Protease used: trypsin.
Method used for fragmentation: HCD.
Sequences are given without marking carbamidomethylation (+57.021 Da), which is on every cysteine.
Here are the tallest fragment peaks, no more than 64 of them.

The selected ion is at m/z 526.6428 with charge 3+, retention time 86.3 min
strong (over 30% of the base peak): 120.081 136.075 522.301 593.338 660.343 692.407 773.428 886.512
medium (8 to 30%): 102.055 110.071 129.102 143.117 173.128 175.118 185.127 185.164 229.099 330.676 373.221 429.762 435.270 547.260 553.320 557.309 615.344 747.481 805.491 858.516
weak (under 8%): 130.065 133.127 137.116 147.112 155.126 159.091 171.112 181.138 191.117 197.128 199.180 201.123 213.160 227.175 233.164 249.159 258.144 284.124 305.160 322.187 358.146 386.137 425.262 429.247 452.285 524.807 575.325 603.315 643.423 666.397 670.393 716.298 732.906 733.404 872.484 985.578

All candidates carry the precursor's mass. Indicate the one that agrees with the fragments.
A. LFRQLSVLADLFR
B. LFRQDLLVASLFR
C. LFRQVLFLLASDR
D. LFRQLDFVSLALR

B - LFRQDLLVASLFR. A count of matched b and y ions gives 5 for A, 12 for B, 2 for C and 4 for D.

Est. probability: 0.99
Interpreted peaks: y5 = 593.338, b6 = 773.428, b7 = 886.512, y6 = 692.407, y4 = 522.301, imm(F) = 120.081, b5 = 660.343, y1 = 175.118, y7 = 805.491, internal-LV-CO = 185.164, b5^2 = 330.676, internal-SL-CO = 173.128, y3 = 435.270, a7 = 858.516, internal-VA-CO = 143.117, internal-FRQD = 547.260, internal-SL = 201.123, y2-NH3 = 305.160, y2 = 322.187, internal-LL-CO = 199.180, b8 = 985.578, a2 = 233.164, internal-VA = 171.112, internal-LV = 213.160, y5-H2O = 575.325, internal-VAS = 258.144, internal-LL = 227.175